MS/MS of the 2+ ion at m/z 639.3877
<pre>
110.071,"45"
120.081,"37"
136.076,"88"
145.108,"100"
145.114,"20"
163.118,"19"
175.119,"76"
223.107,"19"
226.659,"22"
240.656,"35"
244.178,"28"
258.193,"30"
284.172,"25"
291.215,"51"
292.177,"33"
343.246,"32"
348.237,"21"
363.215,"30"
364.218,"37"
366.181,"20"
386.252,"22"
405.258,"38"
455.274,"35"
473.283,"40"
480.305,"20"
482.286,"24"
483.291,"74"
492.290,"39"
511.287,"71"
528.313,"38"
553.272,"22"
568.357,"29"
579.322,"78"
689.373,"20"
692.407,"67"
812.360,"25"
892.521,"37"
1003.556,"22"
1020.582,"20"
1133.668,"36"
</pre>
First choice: (+144.10)-IQSILSSGGK(+144.10)
Estimated confidence: near certain
Modifications: an iTRAQ 4-plex tag on the N-terminus and an iTRAQ 4-plex tag on K10 | Calculated mass: 1276.7594 Da | Precursor mass error: +1.1 ppm | Share of listed intensity explained: 41% | Bond coverage: 9 of 9 | Source protein: Ganglioside GM2 activator (Gm2a, Q60648) | Location: 170-179 | Taxon: Mus musculus | Precursor neutral mass: 1276.761 Da | Order taken from the database: none
Fragment assignments: 291.215 y1; 348.237 y2; 405.258 y3; 492.290 y4; 579.322 y5; 692.407 y6; 892.521 y8; 1020.582 y9; 258.193 b1; 386.252 b2; 473.283 b3; 1003.556 y9-17; 455.274 b3-18; 568.357 b4-18; 145.108 cleaved tag

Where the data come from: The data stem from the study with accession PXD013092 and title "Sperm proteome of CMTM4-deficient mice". Organism of origin: Mus musculus. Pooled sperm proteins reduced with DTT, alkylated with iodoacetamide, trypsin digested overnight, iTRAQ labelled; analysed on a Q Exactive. Peptides were generated by digestion with trypsin. The mass spectrometer was Q Exactive.